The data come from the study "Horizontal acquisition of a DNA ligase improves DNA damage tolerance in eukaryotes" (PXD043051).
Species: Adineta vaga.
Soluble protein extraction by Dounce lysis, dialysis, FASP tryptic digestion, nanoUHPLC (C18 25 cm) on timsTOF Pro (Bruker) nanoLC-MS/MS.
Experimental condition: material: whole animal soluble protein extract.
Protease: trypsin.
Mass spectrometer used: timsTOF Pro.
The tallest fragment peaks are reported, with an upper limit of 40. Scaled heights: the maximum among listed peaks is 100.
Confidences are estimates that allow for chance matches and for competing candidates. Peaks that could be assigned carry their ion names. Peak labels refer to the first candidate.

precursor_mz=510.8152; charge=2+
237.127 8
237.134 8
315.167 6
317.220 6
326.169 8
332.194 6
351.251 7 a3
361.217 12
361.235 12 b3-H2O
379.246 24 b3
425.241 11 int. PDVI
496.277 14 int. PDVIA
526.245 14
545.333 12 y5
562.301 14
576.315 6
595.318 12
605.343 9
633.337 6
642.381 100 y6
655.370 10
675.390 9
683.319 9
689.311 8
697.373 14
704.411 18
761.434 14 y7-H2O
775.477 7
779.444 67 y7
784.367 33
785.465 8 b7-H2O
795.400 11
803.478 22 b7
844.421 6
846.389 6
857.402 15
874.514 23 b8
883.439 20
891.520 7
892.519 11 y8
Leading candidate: KIHPDVIAK
P(correct): 95%
Other candidates: -
Modifications: none | Elemental formula: C47H81N13O12 | Monoisotopic mass: 1019.6128 Da | Intensity explained: 53% | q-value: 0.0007 | Neutral mass: 1019.616 Da | Residues the ladder does not order: D5-I7